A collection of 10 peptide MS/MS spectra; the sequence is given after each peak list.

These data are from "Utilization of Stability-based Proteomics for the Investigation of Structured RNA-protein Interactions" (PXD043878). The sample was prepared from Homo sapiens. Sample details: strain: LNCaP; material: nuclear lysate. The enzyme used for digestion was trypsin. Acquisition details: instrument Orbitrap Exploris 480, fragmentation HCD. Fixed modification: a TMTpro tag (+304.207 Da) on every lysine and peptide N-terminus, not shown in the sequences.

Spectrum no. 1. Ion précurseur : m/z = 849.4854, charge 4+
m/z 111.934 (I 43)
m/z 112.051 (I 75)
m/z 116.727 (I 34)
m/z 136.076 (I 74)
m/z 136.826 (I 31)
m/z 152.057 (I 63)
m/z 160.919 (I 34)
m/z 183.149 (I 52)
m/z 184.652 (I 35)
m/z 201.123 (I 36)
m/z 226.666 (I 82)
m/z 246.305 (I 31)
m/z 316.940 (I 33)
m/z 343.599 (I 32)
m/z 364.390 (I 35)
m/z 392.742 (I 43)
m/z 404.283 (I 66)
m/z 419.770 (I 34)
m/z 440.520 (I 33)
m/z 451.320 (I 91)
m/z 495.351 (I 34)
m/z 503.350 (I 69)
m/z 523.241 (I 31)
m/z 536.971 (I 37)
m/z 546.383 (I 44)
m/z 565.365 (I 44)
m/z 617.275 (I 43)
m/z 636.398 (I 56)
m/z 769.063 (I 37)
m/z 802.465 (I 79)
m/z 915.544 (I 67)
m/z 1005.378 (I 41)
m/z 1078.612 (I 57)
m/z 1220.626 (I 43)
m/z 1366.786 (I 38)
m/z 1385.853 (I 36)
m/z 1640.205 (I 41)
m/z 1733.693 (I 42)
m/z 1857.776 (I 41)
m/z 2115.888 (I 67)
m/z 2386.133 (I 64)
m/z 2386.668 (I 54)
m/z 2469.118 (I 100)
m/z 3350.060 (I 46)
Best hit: VVPSDLYPLVLGFLRDNQLSEVANK
Assignment confidence: 90%
Mods: only the fixed ones; Precursor mass error: -1.0 ppm; Bond coverage: 8 of 24; Precursor neutral mass: 3393.912 Da
Matched peaks: {"451.320": "y1 +K", "565.365": "y2 +N", "636.398": "y3 +A", "404.283": "b1 +V", "503.350": "b2 +V", "802.465": "b5 +PSD", "915.544": "b6 +L", "1078.612": "b7 +Y", "136.076": "imm. Y"}

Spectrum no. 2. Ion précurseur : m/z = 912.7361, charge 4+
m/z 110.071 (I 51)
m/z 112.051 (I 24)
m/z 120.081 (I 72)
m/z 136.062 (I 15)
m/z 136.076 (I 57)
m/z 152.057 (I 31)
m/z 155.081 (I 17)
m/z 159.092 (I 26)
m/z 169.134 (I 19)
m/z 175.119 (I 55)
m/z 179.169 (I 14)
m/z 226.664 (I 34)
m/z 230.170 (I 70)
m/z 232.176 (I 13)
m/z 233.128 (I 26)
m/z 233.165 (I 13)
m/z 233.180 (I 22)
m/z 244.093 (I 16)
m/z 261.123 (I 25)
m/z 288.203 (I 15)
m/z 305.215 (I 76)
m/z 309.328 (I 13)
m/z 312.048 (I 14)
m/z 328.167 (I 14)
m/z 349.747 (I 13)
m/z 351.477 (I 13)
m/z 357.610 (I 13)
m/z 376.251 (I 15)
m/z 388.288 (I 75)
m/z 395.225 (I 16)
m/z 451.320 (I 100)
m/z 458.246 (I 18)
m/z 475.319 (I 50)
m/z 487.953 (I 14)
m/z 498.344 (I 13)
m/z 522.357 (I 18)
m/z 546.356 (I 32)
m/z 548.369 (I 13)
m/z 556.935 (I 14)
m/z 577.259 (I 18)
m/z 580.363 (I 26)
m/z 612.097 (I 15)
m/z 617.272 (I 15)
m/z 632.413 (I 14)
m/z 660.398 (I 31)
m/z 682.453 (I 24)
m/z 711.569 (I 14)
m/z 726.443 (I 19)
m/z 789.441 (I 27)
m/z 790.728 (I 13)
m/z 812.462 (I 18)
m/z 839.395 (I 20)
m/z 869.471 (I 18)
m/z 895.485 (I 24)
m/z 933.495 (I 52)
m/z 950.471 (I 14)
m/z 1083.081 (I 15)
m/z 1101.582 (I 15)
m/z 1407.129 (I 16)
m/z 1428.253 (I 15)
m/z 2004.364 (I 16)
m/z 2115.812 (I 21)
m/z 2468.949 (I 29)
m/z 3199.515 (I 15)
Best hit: AVANESGLNFISVKGPELLNM[Oxidation]YVGESER
Assignment confidence: 90%
Mods: oxidation on M21; Precursor mass error: -0.2 ppm; Bond coverage: 9 of 27; Precursor neutral mass: 3646.915 Da
Matched peaks: {"175.119": "y1 +R", "577.259": "y5", "839.395": "y7 +YV", "376.251": "b1 +A", "475.319": "b2 +V", "546.356": "b3 +A", "660.398": "b4 +N", "789.441": "b5 +E", "933.495": "b7 +SG", "120.081": "imm. F", "136.076": "imm. Y", "305.215": "cleaved tag"}

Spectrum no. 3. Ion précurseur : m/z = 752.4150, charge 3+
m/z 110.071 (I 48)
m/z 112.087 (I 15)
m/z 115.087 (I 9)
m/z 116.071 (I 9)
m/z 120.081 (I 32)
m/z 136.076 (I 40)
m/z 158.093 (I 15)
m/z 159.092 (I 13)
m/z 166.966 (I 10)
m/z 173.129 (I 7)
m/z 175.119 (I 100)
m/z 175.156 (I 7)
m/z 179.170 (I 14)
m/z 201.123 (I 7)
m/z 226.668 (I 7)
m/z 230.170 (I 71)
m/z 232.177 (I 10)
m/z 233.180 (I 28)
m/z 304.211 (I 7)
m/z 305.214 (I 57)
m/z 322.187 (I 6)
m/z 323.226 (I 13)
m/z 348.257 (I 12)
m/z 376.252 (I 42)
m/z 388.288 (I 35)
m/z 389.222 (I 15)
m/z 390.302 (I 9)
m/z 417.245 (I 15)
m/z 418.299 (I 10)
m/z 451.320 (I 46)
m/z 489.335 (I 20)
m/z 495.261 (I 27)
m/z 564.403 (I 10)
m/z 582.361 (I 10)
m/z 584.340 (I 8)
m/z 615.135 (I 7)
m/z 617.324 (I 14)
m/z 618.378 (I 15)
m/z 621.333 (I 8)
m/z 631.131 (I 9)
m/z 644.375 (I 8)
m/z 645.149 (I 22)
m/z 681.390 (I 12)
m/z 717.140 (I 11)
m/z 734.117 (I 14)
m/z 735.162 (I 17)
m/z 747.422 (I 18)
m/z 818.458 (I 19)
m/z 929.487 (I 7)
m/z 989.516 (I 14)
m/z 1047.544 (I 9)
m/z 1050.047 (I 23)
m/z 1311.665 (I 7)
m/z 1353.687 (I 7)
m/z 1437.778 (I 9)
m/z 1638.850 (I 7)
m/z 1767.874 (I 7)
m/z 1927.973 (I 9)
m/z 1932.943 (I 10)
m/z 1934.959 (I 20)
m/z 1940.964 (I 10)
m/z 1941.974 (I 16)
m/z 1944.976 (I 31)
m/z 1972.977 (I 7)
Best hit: ALEEAMEQKAELER
Assignment confidence: 99%
Mods: only the fixed ones; Precursor mass error: +4.8 ppm; Bond coverage: 8 of 13; Precursor neutral mass: 2254.223 Da
Matched peaks: {"175.119": "y1 +R", "417.245": "y3 +LE", "617.324": "y5 +AE", "1437.778": "y9", "376.252": "b1 +A", "489.335": "b2 +L", "618.378": "b3 +E", "747.422": "b4 +E", "818.458": "b5 +A", "158.093": "y1-NH3", "348.257": "a1", "112.087": "imm. R-NH3", "305.214": "cleaved tag"}

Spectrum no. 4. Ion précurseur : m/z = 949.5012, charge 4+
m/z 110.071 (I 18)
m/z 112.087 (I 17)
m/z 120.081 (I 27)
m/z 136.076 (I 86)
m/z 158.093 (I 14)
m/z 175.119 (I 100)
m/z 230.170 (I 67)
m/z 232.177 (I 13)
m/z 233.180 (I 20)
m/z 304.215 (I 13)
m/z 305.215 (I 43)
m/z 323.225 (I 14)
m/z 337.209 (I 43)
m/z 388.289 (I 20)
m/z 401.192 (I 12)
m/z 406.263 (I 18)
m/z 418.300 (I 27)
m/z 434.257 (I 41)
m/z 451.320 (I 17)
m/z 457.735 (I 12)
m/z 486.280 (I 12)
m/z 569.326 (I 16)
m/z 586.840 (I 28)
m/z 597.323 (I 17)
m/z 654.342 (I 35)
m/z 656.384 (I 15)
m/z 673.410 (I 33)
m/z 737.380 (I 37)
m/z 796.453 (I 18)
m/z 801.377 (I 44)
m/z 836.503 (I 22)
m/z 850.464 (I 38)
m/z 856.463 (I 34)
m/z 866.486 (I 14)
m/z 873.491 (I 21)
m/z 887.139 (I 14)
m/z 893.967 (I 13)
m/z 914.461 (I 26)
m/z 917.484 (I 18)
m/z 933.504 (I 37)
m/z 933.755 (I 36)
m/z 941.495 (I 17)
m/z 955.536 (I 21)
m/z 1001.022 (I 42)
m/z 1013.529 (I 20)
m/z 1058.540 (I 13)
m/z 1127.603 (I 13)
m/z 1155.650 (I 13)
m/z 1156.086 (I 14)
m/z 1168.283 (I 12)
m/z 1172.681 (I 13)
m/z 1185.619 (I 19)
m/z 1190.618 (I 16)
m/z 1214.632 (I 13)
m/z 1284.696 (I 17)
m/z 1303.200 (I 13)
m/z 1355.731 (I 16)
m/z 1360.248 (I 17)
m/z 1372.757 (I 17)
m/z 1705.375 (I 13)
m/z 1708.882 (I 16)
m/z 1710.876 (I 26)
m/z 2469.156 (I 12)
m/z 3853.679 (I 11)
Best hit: EYGM[Oxidation]IYLGKDTNGENIAESLVAEGLATRR
Assignment confidence: 90%
Mods: oxidation on M4; Precursor mass error: -1.3 ppm; Bond coverage: 13 of 28; Precursor neutral mass: 3793.976 Da
Matched peaks: {"175.119": "y1 +R", "673.410": "y6", "337.209": "y6²⁺", "873.491": "y8 +AE", "1172.681": "y11 +SLV", "586.840": "y11²⁺", "1372.757": "y13 +AE", "1001.022": "y19²⁺", "1058.540": "y20²⁺ +D", "1303.200": "y22²⁺ +GK", "434.257": "b1 +E", "597.323": "b2 +Y", "654.342": "b3 +G", "801.377": "b4 +M[Oxidation]", "914.461": "b5 +I", "1190.618": "b7 +YL", "158.093": "y1-NH3", "486.280": "y4-NH3", "656.384": "y6-NH3", "856.463": "y8-NH3", "955.536": "y9-NH3", "1155.650": "y11-NH3", "1284.696": "y12-NH3", "1355.731": "y13-NH3", "941.495": "y18-H2O²⁺", "737.380": "b4-CH4SO", "850.464": "b5-CH4SO", "1013.529": "b6-CH4SO", "406.263": "a1", "569.326": "a2", "933.504": "precursor-CH4SO⁴⁺", "112.087": "imm. R-NH3", "136.076": "imm. Y", "305.215": "cleaved tag", "933.755": "precursor-CH4SO⁴⁺ 13C"}

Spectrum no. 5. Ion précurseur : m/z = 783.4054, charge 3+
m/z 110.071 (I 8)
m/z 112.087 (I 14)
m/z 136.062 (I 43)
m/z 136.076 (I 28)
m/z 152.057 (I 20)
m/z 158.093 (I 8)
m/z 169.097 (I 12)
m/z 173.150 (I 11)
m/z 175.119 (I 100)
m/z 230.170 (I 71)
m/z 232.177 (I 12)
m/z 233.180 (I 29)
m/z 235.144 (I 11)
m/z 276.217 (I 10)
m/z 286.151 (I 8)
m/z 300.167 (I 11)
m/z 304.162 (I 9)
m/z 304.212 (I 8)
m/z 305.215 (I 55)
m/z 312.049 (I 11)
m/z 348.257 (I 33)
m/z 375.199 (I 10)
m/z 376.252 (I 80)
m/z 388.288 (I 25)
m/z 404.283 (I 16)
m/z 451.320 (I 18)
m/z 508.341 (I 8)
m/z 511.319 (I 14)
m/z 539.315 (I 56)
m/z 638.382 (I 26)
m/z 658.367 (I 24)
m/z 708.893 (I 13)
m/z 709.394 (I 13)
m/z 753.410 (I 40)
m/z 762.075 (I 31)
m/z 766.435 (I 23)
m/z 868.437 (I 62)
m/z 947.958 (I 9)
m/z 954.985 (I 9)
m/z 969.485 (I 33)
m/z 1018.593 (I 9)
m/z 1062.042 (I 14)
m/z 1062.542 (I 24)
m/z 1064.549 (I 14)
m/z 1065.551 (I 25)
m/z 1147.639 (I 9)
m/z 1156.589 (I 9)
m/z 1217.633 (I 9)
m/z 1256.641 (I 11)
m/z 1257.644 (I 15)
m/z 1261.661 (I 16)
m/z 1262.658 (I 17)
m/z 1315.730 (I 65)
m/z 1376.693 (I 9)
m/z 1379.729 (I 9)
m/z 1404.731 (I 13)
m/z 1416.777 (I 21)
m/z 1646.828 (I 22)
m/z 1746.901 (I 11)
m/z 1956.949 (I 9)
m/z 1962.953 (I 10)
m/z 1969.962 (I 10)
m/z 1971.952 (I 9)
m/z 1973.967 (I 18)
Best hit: AYVDDTPAEQM[Oxidation]KAER
Assignment confidence: 99%
Mods: oxidation on M11; Precursor mass error: -1.3 ppm; Bond coverage: 9 of 14; Precursor neutral mass: 2347.194 Da
Matched peaks: {"175.119": "y1 +R", "304.162": "y2 +E", "375.199": "y3 +A", "1379.729": "y9", "376.252": "b1 +A", "539.315": "b2 +Y", "638.382": "b3 +V", "753.410": "b4 +D", "868.437": "b5 +D", "969.485": "b6 +T", "158.093": "y1-NH3", "286.151": "y2-H2O", "1018.593": "y6-CH4SO", "1147.639": "y7-CH4SO", "1315.730": "y9-CH4SO", "1416.777": "y10-CH4SO", "1646.828": "y12-CH4SO", "348.257": "a1", "511.319": "a2", "762.075": "precursor-CH4SO³⁺", "112.087": "imm. R-NH3", "136.076": "imm. Y", "305.215": "cleaved tag"}

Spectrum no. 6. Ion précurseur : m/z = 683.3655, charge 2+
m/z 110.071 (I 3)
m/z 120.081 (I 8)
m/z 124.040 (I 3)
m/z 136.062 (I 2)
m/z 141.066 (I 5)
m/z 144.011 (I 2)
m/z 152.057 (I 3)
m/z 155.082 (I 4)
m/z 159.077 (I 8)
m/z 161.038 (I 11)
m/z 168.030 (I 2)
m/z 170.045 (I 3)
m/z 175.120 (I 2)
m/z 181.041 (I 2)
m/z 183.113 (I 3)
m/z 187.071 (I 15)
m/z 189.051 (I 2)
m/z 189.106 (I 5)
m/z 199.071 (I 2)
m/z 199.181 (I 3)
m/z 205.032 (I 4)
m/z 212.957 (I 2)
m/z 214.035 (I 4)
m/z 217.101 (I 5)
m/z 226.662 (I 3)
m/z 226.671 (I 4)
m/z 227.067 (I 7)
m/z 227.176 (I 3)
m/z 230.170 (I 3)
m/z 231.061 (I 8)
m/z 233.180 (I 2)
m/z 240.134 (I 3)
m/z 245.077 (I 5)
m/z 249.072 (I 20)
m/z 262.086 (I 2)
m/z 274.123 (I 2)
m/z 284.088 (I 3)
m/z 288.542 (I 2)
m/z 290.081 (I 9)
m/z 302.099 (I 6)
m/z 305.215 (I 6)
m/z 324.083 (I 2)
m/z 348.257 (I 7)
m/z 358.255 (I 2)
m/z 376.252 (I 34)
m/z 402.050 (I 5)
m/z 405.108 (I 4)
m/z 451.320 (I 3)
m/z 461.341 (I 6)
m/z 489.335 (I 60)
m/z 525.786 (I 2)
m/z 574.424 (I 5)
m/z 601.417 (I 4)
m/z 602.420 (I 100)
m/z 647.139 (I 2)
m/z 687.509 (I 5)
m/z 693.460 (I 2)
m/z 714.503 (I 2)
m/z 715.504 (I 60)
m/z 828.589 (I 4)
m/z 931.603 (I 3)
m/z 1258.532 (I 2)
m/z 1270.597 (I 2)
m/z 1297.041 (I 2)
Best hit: ALLLLCGEDD
Assignment confidence: 99%
Mods: only the fixed ones; Precursor mass error: -1.3 ppm; Bond coverage: 7 of 9; Precursor neutral mass: 1364.716 Da
Matched peaks: {"249.072": "y2 +DD", "376.252": "b1 +A", "489.335": "b2 +L", "602.420": "b3 +L", "715.504": "b4 +L", "828.589": "b5 +L", "931.603": "b6 +C", "231.061": "y2-H2O", "348.257": "a1", "461.341": "a2", "574.424": "a3", "687.509": "a4", "159.077": "int(GE-CO)", "161.038": "int(CG)", "187.071": "int(GE)", "189.106": "int(LC-CO)", "199.181": "int(LL-CO)", "217.101": "int(LC)", "227.067": "int(ED-H2O)", "227.176": "int(LL)", "245.077": "int(ED)", "274.123": "int(LCG)", "284.088": "int(GED-H2O)", "290.081": "int(CGE)", "302.099": "int(GED)", "405.108": "int(CGED)", "305.215": "cleaved tag"}

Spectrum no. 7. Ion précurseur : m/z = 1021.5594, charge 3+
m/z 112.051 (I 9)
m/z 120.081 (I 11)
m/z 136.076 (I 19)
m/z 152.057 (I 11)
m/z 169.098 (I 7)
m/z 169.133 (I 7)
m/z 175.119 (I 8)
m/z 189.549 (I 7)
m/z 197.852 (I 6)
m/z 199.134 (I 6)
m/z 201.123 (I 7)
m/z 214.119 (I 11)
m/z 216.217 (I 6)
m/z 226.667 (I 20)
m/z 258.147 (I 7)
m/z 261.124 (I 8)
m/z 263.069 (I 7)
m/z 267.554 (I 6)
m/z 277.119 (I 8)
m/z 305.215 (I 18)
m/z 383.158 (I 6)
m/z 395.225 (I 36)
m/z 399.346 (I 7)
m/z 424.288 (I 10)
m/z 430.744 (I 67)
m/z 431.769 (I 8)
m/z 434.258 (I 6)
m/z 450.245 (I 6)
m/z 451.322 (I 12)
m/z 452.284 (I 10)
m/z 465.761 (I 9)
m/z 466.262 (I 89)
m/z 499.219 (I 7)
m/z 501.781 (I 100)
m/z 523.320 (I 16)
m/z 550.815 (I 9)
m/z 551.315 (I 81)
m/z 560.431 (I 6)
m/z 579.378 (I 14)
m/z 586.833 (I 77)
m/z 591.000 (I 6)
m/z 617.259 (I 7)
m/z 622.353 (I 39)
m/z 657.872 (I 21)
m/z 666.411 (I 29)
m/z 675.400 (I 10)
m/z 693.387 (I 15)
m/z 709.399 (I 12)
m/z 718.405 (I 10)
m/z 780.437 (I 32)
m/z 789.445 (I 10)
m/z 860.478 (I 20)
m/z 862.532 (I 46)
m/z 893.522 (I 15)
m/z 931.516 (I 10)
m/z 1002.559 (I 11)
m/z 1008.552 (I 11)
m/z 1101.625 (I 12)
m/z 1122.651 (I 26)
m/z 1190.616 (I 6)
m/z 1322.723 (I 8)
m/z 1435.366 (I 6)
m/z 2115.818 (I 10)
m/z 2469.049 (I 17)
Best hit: EAAAAAAAAVAAAAAAAAAAEPYPVSGAK
Assignment confidence: 90%
Mods: only the fixed ones; Precursor mass error: -4.2 ppm; Bond coverage: 13 of 28; Precursor neutral mass: 3061.656 Da
Matched peaks: {"451.322": "y1 +K", "579.378": "y3 +GA", "666.411": "y4 +S", "862.532": "y6 +PV", "431.769": "y6²⁺", "1122.651": "y8 +PY", "1322.723": "y10 +AE", "434.258": "b1 +E", "718.405": "b5", "789.445": "b6 +A", "860.478": "b7 +A", "931.516": "b8 +A", "1002.559": "b9 +A", "1101.625": "b10 +V", "214.119": "int(AAA)", "136.076": "imm. Y", "305.215": "cleaved tag"}

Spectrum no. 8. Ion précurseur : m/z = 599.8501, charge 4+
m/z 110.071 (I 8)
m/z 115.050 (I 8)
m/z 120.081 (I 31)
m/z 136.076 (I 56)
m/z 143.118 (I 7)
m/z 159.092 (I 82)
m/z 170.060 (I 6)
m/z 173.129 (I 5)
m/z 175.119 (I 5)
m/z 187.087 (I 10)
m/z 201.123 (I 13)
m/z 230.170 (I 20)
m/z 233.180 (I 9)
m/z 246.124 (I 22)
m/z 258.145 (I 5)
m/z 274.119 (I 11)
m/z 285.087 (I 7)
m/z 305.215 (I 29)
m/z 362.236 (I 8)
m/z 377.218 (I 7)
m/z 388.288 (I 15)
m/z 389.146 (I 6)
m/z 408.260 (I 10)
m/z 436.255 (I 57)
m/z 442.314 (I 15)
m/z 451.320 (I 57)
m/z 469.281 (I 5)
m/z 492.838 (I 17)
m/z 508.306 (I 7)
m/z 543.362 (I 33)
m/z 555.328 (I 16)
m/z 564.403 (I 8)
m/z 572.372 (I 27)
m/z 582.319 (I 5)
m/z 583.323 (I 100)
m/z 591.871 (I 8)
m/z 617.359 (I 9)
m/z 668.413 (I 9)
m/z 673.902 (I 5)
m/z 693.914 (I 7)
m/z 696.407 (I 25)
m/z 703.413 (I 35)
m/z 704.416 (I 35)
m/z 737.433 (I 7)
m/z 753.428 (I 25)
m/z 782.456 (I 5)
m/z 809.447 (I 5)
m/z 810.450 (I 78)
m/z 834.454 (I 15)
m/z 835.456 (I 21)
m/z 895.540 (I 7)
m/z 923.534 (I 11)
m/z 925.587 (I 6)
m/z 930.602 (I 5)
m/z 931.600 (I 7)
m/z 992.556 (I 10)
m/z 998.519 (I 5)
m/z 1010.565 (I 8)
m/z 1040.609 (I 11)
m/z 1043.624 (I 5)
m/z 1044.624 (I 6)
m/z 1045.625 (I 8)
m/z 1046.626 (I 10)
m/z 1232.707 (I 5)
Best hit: MFIGGLSWDTTKK
Assignment confidence: 99%
Mods: only the fixed ones; Precursor mass error: -1.8 ppm; Bond coverage: 11 of 12; Precursor neutral mass: 2395.371 Da
Matched peaks: {"451.320": "y1 +K", "442.314": "y2²⁺ +K", "492.838": "y3²⁺ +T", "543.362": "y4²⁺ +T", "693.914": "y6²⁺ +WD", "737.433": "y7²⁺ +S", "436.255": "b1 +M", "583.323": "b2 +F", "696.407": "b3 +I", "753.428": "b4 +G", "810.450": "b5 +G", "923.534": "b6 +L", "1010.565": "b7 +S", "591.871": "y5-H2O²⁺", "992.556": "b7-H2O", "408.260": "a1", "555.328": "a2", "668.413": "a3", "782.456": "a5", "895.540": "a6", "115.050": "int(GG)", "173.129": "int(LS-CO)", "201.123": "int(LS)", "246.124": "int(SW-CO)", "258.145": "int(GLS)", "274.119": "int(SW)", "389.146": "int(SWD)", "120.081": "imm. F", "159.092": "imm. W", "305.215": "cleaved tag"}

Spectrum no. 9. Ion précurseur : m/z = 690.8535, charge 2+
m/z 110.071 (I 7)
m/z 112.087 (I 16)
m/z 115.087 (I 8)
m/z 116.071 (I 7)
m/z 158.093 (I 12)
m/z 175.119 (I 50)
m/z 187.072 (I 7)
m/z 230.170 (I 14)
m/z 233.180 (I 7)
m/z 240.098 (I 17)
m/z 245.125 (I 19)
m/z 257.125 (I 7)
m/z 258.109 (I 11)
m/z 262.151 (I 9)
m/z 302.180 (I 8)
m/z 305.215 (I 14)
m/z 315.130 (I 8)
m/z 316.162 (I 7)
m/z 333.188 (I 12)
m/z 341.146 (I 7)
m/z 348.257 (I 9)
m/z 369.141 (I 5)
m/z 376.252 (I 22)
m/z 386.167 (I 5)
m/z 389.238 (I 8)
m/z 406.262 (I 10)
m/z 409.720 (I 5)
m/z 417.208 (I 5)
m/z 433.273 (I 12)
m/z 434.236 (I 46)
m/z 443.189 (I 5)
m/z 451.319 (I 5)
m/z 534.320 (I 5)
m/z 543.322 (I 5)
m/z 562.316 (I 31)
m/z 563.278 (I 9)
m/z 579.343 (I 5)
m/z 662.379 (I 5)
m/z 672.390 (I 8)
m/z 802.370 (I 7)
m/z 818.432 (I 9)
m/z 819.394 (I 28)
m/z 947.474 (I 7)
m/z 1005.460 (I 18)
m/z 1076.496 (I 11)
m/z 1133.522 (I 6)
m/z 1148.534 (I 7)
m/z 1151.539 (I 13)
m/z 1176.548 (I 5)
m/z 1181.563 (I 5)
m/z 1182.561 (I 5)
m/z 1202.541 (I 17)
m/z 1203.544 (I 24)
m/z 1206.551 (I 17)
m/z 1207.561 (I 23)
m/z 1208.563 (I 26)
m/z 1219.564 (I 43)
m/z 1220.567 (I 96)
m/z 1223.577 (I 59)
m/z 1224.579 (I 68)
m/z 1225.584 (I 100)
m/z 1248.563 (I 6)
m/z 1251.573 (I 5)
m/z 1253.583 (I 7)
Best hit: AGEQQETASR
Assignment confidence: 99%
Mods: only the fixed ones; Precursor mass error: -3.0 ppm; Bond coverage: 8 of 9; Precursor neutral mass: 1379.692 Da
Matched peaks: {"175.119": "y1 +R", "262.151": "y2 +S", "333.188": "y3 +A", "434.236": "y4 +T", "563.278": "y5 +E", "819.394": "y7 +QQ", "1005.460": "y9 +GE", "376.252": "b1 +A", "433.273": "b2 +G", "562.316": "b3 +E", "818.432": "b5 +QQ", "947.474": "b6 +E", "158.093": "y1-NH3", "245.125": "y2-NH3", "316.162": "y3-NH3", "417.208": "y4-NH3", "802.370": "y7-NH3", "348.257": "a1", "534.320": "a3", "315.130": "int(GEQ)", "386.167": "int(EQQ)", "443.189": "int(GEQQ)", "112.087": "imm. R-NH3", "305.215": "cleaved tag"}

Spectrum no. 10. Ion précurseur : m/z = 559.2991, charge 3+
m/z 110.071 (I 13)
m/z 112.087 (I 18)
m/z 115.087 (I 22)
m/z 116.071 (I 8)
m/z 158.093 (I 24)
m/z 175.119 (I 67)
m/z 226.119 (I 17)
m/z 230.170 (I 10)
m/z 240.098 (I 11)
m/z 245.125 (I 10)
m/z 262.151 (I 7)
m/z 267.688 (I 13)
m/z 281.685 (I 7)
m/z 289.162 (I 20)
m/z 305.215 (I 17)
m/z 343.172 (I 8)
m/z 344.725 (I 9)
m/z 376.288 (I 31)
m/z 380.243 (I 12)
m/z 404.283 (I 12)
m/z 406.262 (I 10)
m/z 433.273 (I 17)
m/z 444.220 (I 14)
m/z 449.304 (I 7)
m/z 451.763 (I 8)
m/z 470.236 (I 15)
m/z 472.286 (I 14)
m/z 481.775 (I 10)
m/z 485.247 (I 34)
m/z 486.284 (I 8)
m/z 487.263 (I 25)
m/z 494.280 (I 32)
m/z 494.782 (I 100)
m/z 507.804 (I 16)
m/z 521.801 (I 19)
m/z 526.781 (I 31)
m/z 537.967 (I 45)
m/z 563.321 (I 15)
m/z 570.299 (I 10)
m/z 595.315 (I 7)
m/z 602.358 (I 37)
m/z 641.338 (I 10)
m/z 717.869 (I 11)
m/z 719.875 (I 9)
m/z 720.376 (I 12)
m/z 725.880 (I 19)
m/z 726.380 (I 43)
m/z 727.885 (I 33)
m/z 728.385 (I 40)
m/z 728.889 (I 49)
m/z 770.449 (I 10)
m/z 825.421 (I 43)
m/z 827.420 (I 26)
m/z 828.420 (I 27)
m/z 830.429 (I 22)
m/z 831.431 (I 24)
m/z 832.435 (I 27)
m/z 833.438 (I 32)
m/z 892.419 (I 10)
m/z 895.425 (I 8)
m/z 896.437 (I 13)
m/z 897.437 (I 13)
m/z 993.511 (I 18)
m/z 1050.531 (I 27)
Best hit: TRGPAPSAM[Oxidation]PQSR
Assignment confidence: 99%
Mods: oxidation on M9; Precursor mass error: -2.5 ppm; Bond coverage: 7 of 12; Precursor neutral mass: 1674.875 Da
Matched peaks: {"175.119": "y1 +R", "262.151": "y2 +S", "487.263": "y4 +PQ", "406.262": "b1 +T", "281.685": "b2²⁺ +R", "486.284": "b7²⁺", "521.801": "b8²⁺ +A", "595.315": "b9²⁺ +M[Oxidation]", "158.093": "y1-NH3", "245.125": "y2-NH3", "470.236": "y4-NH3", "570.299": "y5-CH4SO", "641.338": "y6-CH4SO", "825.421": "y8-CH4SO", "993.511": "y10-CH4SO", "1050.531": "y11-CH4SO", "602.358": "b3-NH3", "770.449": "b5-NH3", "537.967": "precursor-CH4SO³⁺", "112.087": "imm. R-NH3", "305.215": "cleaved tag"}